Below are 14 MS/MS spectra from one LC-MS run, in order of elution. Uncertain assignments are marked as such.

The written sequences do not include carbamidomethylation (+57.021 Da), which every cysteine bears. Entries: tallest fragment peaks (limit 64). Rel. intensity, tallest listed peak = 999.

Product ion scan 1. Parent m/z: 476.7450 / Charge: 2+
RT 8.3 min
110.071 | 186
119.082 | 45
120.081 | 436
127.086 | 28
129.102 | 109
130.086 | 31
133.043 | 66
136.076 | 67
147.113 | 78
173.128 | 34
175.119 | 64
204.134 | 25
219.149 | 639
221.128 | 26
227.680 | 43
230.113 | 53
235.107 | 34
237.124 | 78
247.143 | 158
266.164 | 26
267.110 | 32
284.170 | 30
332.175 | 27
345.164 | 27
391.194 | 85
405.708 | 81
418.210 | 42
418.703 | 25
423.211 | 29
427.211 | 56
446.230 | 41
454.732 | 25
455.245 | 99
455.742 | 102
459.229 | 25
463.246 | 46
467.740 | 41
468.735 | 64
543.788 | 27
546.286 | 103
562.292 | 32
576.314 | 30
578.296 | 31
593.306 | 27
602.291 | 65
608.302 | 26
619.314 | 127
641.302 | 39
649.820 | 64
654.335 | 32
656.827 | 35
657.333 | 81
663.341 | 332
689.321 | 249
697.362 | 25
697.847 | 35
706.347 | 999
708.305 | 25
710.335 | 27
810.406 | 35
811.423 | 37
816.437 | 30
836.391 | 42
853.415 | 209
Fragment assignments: 175.119: y1+; 619.314: y5+; 706.347: y6+; 853.415: y7+; 427.211: y7++; 247.143: b2+; 391.194: b4+; 562.292: b5+; 602.291: y5-NH3+; 689.321: y6-NH3+; 345.164: y6-NH3++; 836.391: y7-NH3+; 418.210: y7-H2O++; 219.149: a2+; 467.740: prec-H2O++; 235.107: int(FS); 120.081: Imm-F
Proposed peptide: VFSGK[Carbamyl]SER (90%)
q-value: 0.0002 | Measured neutral mass: 951.475 Da | Stretches of unproven order: S6-E7

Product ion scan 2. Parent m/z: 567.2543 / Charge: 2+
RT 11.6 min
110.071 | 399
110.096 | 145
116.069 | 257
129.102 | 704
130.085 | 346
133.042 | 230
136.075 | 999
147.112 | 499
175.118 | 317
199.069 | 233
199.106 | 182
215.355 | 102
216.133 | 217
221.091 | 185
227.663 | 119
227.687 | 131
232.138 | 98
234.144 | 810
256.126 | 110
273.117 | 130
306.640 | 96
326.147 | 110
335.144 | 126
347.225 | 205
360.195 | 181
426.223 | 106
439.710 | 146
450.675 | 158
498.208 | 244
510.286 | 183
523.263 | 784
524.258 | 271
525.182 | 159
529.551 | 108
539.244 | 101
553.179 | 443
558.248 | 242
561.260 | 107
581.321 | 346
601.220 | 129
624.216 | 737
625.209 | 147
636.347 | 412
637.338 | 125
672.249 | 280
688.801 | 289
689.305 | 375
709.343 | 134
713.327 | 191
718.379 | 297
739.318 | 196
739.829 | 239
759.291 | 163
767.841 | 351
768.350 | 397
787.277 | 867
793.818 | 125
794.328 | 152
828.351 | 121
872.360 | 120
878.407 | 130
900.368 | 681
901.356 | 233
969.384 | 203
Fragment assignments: 147.112: y1+; 234.144: y2+; 347.225: y3+; 510.286: y4+; 581.321: y5+; 718.379: y6+; 878.407: y7+; 439.710: y7++; 199.069: b2+; 553.179: b5+; 624.216: b6+; 787.277: b7+; 900.368: b8+; 450.675: b8++; 129.102: y1-H2O+; 130.085: y1-NH3+; 216.133: y2-H2O+; 969.384: b9-H2O+; 525.182: a5+; 872.360: a8+; 558.248: prec-H2O++; 110.071: Imm-H; 133.042: Imm-C(cam); 136.075: Imm-Y
Proposed peptide: T[Dehydrated]DGCHAYLSK (50%); alternatively TD[Dehydrated]GCHAYLSK (40%)
These differ only in where the modification sits.
Measured neutral mass: 1132.494 Da

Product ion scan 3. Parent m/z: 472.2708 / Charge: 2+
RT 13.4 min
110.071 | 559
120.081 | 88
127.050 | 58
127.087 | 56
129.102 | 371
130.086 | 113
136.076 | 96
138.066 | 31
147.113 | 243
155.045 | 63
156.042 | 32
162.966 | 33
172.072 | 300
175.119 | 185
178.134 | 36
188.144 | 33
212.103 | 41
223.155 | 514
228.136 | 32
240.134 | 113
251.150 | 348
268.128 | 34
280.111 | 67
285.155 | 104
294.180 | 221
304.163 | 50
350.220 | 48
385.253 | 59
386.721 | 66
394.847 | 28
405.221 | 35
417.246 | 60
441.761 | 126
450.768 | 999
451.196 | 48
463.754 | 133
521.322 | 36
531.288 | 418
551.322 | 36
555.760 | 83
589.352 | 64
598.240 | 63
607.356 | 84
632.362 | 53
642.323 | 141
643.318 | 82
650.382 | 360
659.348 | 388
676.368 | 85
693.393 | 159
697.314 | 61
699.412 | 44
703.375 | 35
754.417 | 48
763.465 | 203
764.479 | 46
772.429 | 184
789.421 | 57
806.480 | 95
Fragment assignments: 147.113: y1+; 294.180: y2+; 693.393: y5+; 806.480: y6+; 251.150: b2+; 350.220: b3+; 521.322: b4+; 129.102: y1-H2O+; 130.086: y1-NH3+; 676.368: y5-NH3+; 632.362: b5-H2O+; 223.155: a2+; 463.754: prec-NH3++; 110.071: Imm-H; 120.081: Imm-F
Proposed peptide: HIVK[Carbamyl]EFK (90%)
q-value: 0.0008 | Measured neutral mass: 942.527 Da | Stretches of unproven order: none

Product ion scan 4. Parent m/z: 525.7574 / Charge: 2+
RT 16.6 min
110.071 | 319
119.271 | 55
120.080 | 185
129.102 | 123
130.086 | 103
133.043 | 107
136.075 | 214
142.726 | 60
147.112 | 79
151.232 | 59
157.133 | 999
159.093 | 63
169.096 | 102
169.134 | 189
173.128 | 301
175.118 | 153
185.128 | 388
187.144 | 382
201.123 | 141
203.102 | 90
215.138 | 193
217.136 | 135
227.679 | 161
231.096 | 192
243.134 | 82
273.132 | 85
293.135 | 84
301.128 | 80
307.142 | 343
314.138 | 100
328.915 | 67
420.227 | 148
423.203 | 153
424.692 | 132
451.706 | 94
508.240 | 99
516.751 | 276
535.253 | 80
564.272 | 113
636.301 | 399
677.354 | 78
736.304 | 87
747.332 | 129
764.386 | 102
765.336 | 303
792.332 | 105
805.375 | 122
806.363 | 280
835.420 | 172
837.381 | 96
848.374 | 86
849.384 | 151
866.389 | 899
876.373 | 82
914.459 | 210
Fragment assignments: 147.112: y1+; 307.142: y2+; 420.227: y3+; 535.253: y4+; 636.301: y5+; 765.336: y6+; 866.389: y7+; 185.128: b2+; 129.102: y1-H2O+; 130.086: y1-NH3+; 747.332: y6-H2O+; 848.374: y7-H2O+; 424.692: y7-H2O++; 157.133: a2+; 516.751: prec-H2O++; 187.144: int(LT-CO); 203.102: int(TE-CO); 215.138: int(LT); 231.096: int(TE); 133.043: Imm-C(cam)
Proposed peptide: ALTETDICK (99%)
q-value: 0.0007 | Measured neutral mass: 1049.500 Da | Stretches of unproven order: A1-L2

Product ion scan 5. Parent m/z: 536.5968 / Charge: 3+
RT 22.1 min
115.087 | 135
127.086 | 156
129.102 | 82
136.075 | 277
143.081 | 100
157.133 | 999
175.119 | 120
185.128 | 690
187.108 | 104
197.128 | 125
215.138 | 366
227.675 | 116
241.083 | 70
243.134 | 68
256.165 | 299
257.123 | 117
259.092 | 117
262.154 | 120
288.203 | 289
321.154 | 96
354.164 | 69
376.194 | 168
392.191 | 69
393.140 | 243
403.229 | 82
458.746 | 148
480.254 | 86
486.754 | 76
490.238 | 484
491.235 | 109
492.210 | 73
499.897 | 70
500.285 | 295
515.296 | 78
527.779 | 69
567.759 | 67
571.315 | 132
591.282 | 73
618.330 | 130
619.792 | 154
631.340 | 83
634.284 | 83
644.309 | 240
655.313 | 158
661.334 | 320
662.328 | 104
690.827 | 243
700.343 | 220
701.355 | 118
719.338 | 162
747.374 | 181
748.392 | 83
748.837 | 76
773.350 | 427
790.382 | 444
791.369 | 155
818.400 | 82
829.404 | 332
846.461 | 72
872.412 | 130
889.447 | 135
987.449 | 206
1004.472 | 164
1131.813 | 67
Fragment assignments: 175.119: y1+; 262.154: y2+; 376.194: y3+; 490.238: y4+; 661.334: y5+; 790.382: y6+; 889.447: y7+; 1004.472: y8+; 185.128: b2+; 256.165: b3+; 719.338: b8+; 818.400: b9+; 644.309: y5-NH3+; 773.350: y6-NH3+; 872.412: y7-NH3+; 987.449: y8-NH3+; 157.133: a2+; 115.087: int(AA-CO); 143.081: int(AA); 257.123: int(AAGG); 393.140: int(GGYD); 136.075: Imm-Y
Proposed peptide: ALAAGGYDVEK[Carbamyl]NNSR (90%)
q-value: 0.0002 | Measured neutral mass: 1606.769 Da | Stretches of unproven order: A1-L2, A4-Y7

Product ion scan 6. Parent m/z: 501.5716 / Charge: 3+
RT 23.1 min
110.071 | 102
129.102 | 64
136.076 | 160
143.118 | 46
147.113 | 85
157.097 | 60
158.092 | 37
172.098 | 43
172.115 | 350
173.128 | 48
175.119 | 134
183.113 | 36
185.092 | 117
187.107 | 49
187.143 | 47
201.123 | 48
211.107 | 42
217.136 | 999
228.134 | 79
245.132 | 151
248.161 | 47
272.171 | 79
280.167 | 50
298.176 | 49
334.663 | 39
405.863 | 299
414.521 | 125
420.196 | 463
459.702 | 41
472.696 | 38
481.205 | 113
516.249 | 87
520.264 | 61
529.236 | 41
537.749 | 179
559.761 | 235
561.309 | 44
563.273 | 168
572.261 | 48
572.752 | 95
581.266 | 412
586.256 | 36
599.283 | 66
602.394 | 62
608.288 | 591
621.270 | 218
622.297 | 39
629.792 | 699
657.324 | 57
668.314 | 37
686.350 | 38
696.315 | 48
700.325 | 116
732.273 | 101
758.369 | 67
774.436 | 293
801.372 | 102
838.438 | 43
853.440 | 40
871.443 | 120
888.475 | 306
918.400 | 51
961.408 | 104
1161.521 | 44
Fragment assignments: 175.119: y1+; 563.273: y4+; 700.325: y5+; 801.372: y6+; 961.408: y7+; 481.205: y7++; 537.749: y8++; 1161.521: y9+; 581.266: y9++; 629.792: y10++; 420.196: y10+++; 245.132: b2+; 158.092: y1-NH3+; 472.696: y7-NH3++; 529.236: y8-NH3++; 572.261: y9-H2O++; 572.752: y9-NH3++; 217.136: a2+; 157.097: int(PS-CO); 173.128: int(SL-CO); 183.113: int(SL-H2O); 185.092: int(PS); 201.123: int(SL); 280.167: int(IPS-H2O); 298.176: int(IPS); 696.315: int(PSLCTH); 110.071: Imm-H
Proposed peptide: MIPSLCTHGK[Carbamyl]CR (85%); alternatively something unlisted (15%)
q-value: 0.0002 | Measured neutral mass: 1501.693 Da | Stretches of unproven order: M1-I2, G9-C11

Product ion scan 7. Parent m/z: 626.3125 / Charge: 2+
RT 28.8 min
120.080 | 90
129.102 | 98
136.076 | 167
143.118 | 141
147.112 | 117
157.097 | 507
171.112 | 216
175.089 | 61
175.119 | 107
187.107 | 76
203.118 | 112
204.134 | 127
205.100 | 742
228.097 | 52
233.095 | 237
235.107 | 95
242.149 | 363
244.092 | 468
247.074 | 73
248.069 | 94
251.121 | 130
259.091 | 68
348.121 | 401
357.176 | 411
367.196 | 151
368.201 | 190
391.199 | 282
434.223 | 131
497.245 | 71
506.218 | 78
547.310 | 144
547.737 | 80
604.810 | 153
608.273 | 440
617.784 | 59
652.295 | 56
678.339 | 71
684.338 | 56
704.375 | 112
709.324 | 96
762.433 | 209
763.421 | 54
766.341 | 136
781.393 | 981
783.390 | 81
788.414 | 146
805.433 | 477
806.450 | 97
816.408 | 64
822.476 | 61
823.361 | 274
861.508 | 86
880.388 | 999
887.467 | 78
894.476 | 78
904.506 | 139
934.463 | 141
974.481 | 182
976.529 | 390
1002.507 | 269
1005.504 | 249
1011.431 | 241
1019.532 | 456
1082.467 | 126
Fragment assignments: 147.112: y1+; 434.223: y4+; 547.310: y5+; 805.433: y7+; 904.506: y8+; 1019.532: y9+; 233.095: b2+; 348.121: b3+; 129.102: y1-H2O+; 788.414: y7-NH3+; 1002.507: y9-NH3+; 205.100: a2+
Proposed peptide: TMDVSK[Carbamyl]LSAEK (90%)
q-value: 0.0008 | Measured neutral mass: 1250.610 Da | Stretches of unproven order: T1-M2, S5-K6, S8-E10

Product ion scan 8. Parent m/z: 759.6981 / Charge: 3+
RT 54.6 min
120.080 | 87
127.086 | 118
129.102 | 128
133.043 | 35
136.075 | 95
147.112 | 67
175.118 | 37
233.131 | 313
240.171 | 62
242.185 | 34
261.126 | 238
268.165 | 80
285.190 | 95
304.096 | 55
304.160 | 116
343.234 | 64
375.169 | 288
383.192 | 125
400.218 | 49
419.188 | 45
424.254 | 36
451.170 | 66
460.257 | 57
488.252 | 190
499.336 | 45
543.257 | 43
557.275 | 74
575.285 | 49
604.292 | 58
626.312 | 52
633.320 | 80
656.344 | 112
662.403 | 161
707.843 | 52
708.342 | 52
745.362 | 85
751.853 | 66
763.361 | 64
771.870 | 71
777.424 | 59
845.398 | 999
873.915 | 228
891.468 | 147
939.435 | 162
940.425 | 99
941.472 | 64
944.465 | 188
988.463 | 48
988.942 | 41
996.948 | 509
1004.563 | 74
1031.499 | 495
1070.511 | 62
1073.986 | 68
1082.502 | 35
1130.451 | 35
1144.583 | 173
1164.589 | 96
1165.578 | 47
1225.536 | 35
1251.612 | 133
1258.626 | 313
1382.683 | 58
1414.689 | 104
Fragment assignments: 147.112: y1+; 343.234: y3+; 499.336: y4+; 662.403: y5+; 777.424: y6+; 891.468: y7+; 1004.563: y8+; 1164.589: y9+; 1251.612: y10+; 626.312: y10++; 1414.689: y11+; 707.843: y11++; 771.870: y12++; 845.398: y13++; 873.915: y14++; 939.435: y15++; 996.948: y16++; 1082.502: y17++; 285.190: b2+; 400.218: b3+; 129.102: y1-H2O+; 763.361: y12-NH3++; 1073.986: y17-NH3++; 268.165: b2-NH3+; 383.192: b3-NH3+; 304.096: int(DMG); 120.080: Imm-F; 133.043: Imm-C(cam); 136.075: Imm-Y; 708.342: y11++ isotope
Proposed peptide: LK[Carbamyl]DMGFQYSCINDYRPVK (90%)
Measured neutral mass: 2276.072 Da | Stretches of unproven order: P16-V17

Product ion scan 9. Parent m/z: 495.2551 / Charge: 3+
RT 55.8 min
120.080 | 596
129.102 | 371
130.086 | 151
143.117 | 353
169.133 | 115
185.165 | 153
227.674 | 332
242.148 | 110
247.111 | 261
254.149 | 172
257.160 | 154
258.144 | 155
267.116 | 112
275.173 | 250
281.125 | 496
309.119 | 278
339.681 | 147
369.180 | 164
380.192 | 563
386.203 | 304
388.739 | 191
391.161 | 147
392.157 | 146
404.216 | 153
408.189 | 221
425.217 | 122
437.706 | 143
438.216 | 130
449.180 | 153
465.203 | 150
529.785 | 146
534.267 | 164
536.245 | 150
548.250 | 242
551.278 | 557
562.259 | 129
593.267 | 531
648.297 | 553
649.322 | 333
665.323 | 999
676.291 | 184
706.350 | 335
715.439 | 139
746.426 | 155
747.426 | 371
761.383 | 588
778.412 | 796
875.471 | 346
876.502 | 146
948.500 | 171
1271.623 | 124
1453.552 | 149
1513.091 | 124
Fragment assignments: 275.173: y2+; 404.216: y3+; 551.278: y4+; 665.323: y5+; 778.412: y6+; 948.500: y8+; 309.119: b4+; 408.189: b5+; 536.245: b6+; 593.267: b7+; 706.350: b8+; 129.102: y1-H2O+; 130.086: y1-NH3+; 257.160: y2-H2O+; 258.144: y2-NH3+; 386.203: y3-H2O+; 648.297: y5-NH3+; 761.383: y6-NH3+; 529.785: y9-H2O++; 281.125: a4+; 380.192: a5+; 254.149: int(GPV); 391.161: int(NFE); 120.080: Imm-F
Proposed peptide: GD[Dehydrated]GPVQGIINFEQK (80%); alternatively something unlisted (20%)
Measured neutral mass: 1482.743 Da

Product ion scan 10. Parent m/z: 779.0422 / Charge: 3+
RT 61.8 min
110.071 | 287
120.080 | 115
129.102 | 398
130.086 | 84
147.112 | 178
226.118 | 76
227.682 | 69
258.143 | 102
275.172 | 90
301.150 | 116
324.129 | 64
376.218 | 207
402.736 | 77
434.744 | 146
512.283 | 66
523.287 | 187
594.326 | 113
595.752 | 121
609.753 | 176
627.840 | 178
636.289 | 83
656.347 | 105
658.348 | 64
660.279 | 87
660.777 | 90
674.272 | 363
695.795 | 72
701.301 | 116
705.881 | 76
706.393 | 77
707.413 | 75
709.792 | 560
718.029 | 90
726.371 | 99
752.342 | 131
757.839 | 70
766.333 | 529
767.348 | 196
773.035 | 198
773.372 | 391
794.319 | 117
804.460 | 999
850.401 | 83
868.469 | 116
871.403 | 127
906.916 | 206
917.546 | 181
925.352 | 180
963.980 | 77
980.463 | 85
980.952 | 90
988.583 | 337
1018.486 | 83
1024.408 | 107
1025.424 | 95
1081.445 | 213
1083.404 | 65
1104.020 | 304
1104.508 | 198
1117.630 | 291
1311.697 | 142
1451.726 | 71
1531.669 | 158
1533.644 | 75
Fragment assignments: 147.112: y1+; 275.172: y2+; 376.218: y3+; 523.287: y4+; 594.326: y5+; 707.413: y6+; 804.460: y7+; 402.736: y7++; 917.546: y8+; 988.583: y9+; 1117.630: y10+; 627.840: y11++; 1311.697: y12+; 656.347: y12++; 705.881: y13++; 1104.020: y20++; 301.150: b3+; 925.352: b8+; 1024.408: b9+; 1081.445: b10+; 609.753: b11++; 674.272: b12++; 709.792: b13++; 1531.669: b14+; 766.333: b14++; 871.403: b16++; 906.916: b17++; 980.463: b18++; 129.102: y1-H2O+; 130.086: y1-NH3+; 258.143: y2-NH3+; 773.035: prec-H2O+++; 773.372: prec-NH3+++; 324.129: int(GHE); 110.071: Imm-H; 120.080: Imm-F
Proposed peptide: KGDT[Dehydrated]FSCM[Oxidation]VGHEALPLAFTQK (50%); alternatively KGDTFS[Dehydrated]CM[Oxidation]VGHEALPLAFTQK (35%); alternatively KGD[Dehydrated]TFSCM[Oxidation]VGHEALPLAFTQK (5%)
These differ only in where the modification sits.
Measured neutral mass: 2334.105 Da

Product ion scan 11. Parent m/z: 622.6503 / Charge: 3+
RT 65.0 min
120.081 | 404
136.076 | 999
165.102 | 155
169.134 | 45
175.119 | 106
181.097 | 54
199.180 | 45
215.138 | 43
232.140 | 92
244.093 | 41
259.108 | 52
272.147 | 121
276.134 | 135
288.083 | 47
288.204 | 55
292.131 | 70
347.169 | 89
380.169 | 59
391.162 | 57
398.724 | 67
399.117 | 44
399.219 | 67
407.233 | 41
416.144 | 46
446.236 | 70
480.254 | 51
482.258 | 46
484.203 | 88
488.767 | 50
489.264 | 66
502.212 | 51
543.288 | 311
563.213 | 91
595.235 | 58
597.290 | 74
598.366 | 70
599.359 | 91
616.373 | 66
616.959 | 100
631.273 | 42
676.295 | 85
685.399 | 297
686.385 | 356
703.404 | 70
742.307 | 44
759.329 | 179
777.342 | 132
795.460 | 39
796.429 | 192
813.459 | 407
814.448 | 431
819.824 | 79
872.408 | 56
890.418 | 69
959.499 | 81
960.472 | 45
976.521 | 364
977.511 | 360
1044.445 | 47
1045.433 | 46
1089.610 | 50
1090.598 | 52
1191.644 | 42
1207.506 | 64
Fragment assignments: none
Proposed peptide: unassigned
Measured neutral mass: 1864.929 Da

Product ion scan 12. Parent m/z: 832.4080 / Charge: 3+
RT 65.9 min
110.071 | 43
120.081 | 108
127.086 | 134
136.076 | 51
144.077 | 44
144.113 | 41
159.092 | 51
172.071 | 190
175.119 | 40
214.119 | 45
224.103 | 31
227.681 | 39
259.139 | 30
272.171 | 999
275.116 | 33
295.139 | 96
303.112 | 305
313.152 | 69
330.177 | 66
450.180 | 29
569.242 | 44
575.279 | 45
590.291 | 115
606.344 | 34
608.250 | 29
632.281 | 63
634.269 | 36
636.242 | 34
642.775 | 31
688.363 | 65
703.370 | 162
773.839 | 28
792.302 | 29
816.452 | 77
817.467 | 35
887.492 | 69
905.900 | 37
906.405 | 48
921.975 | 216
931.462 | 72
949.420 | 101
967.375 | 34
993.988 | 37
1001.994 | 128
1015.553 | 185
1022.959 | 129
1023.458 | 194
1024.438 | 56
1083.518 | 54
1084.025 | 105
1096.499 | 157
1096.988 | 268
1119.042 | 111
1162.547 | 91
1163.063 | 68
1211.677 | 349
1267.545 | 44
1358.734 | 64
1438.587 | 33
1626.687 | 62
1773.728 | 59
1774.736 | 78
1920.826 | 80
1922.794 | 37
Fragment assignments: 175.119: y1+; 590.291: y5+; 703.370: y6+; 816.452: y7+; 887.492: y8+; 1015.553: y10+; 1211.677: y12+; 606.344: y12++; 1358.734: y13+; 921.975: y17++; 1001.994: y18++; 1083.518: y19++; 1119.042: y20++; 1162.547: y21++; 259.139: b2+; 330.177: b3+; 569.242: b9++; 642.775: b10++; 313.152: b3-NH3+; 636.242: b5-NH3+; 634.269: b10-NH3++; 144.113: a1+; 632.281: int(PYSHF); 110.071: Imm-H; 120.081: Imm-F; 136.076: Imm-Y; 1084.025: y19++ isotope
Proposed peptide: K[Carbamyl]SAYCPYSHFPVGAALLTQEGR (85%); alternatively something unlisted (15%)
Measured neutral mass: 2494.202 Da | Stretches of unproven order: P6-H9, P11-V12, G13-A14, T18-G21

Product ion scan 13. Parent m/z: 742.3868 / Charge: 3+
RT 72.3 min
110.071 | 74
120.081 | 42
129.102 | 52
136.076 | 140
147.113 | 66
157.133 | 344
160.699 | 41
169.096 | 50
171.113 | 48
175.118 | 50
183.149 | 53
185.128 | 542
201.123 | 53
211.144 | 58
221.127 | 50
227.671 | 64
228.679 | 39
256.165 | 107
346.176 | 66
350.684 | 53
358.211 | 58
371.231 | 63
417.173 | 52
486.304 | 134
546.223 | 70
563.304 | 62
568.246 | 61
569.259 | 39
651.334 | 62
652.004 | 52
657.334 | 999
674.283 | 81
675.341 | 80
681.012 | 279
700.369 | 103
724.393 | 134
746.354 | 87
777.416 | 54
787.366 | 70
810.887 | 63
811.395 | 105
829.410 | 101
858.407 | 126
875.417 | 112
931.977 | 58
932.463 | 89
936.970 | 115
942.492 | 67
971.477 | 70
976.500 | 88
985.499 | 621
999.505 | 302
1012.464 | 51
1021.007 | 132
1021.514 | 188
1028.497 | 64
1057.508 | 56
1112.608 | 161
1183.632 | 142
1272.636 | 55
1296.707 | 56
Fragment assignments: 147.113: y1+; 563.304: y5+; 700.369: y6+; 350.684: y6++; 829.410: y7+; 942.492: y8+; 999.505: y9+; 1112.608: y10+; 1183.632: y11+; 1296.707: y12+; 777.416: y14++; 936.970: y16++; 985.499: y17++; 657.334: y17+++; 1021.007: y18++; 681.012: y18+++; 185.128: b2+; 256.165: b3+; 129.102: y1-H2O+; 811.395: y7-H2O+; 976.500: y17-H2O++; 157.133: a2+; 169.096: int(AP); 171.113: int(LG); 201.123: int(TV); 546.223: int(PTW[Dioxidation]E); 674.283: int(PTW[Dioxidation]EQ); 787.366: int(PTW[Dioxidation]EQL); 110.071: Imm-H; 1021.514: y18++ isotope
Proposed peptide: ALAPTW[Dioxidation]EQLALGLEHSETVK (85%); alternatively something unlisted (15%)
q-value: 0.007 | Measured neutral mass: 2224.139 Da | Stretches of unproven order: A1-L2, T5-W6, E7-Q8, S16-V19

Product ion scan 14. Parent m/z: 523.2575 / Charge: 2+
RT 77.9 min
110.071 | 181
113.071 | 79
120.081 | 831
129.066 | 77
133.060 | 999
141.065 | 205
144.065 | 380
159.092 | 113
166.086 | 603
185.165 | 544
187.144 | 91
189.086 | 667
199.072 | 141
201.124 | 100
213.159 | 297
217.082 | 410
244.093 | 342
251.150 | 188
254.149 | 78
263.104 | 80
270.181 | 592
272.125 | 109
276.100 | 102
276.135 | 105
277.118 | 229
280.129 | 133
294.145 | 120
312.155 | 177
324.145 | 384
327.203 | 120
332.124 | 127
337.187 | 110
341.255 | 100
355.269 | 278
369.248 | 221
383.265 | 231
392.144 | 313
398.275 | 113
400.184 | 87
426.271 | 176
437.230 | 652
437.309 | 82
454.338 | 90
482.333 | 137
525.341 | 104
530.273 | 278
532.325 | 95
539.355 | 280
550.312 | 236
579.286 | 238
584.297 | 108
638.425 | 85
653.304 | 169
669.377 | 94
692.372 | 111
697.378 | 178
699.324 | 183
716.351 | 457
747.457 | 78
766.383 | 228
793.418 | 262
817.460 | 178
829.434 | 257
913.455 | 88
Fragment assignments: 133.060: y1+; 280.129: y2+; 530.273: y4+; 716.351: y5+; 829.434: y6+; 217.082: b2+; 653.304: b5+; 766.383: b6+; 913.455: b7+; 263.104: y2-NH3+; 699.324: y5-NH3+; 199.072: b2-H2O+; 312.155: b3-H2O+; 189.086: a2+; 437.230: int(LWH); 550.312: int(LWHL); 584.297: int(WHLF); 110.071: Imm-H; 120.081: Imm-F; 159.092: Imm-W
Proposed peptide: DTLWHLFN (99%)
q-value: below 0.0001 | Measured neutral mass: 1044.500 Da | Stretches of unproven order: D1-T2

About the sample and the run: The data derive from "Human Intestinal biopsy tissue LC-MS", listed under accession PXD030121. Sample origin: Homo sapiens. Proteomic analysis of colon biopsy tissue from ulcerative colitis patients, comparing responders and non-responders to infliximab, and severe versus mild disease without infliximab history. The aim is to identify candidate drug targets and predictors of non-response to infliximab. Recorded for this sample: material: colon biopsy tissue; clinical group: severe ulcerative colitis; treatment: none (no infliximab history). Protein digestion was performed with trypsin. The peptide ions were fragmented by HCD; the mass spectrometer was Orbitrap Exploris 480.